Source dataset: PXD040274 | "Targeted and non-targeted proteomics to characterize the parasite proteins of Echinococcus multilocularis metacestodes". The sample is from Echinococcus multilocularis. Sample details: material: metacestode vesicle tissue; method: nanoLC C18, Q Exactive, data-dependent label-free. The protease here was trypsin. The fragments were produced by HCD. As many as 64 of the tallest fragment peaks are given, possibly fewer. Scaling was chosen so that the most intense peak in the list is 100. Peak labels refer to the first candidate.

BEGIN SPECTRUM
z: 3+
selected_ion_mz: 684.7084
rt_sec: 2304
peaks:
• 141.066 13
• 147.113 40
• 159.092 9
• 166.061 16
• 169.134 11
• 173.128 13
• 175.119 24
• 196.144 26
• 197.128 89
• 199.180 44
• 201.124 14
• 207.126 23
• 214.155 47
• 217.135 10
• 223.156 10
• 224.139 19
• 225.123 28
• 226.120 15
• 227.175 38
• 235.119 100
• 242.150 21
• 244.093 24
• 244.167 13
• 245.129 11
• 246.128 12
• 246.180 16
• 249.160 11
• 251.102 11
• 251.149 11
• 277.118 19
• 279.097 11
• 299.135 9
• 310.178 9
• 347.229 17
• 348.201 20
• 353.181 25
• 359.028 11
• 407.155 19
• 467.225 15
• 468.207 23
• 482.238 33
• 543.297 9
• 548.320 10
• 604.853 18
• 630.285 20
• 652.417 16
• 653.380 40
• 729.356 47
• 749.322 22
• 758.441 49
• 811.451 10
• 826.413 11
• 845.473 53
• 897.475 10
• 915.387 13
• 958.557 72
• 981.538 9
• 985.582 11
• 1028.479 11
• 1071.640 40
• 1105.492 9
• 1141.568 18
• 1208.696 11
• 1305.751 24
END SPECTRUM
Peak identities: 147.113 y1, 169.134 VP-CO internal, 173.128 LS-CO internal, 197.128 VP internal, 199.180 IL-CO internal, 201.124 LS internal, 207.126 PH-CO internal, 214.155 a2, 223.156 HI-CO internal, 224.139 b2-H2O, 225.123 b2-NH3, 227.175 IL internal, 235.119 PH internal, 242.150 b2, 244.093 QD internal, 246.180 y2, 251.102 DY-CO internal, 251.149 HI internal, 279.097 DY internal, 299.135 PSN internal, 347.229 y3, 348.201 PHI internal, 353.181 b3-NH3, 407.155 QDY internal, 467.225 b4-H2O, 468.207 b4-NH3, 482.238 b8-H2O(2+), 548.320 PHILS internal, 604.853 y11(2+), 630.285 b5-H2O, 653.380 y12(2+), 729.356 b6-H2O, 758.441 y7, 826.413 b7-H2O, 845.473 y8, 897.475 y16-NH3(2+), 958.557 y9, 1071.640 y10, 1208.696 y11, 1305.751 y12
Best match: QLQDYVPHILSPSNLTVK (confidence 99%)
PTMs: none
Chemical formula: C93H150N24O28
Calculated mass: 2051.1051 Da
Precursor mass error: -0.9 ppm
Intensity explained: 78%
Cleavages seen: 10 of 17
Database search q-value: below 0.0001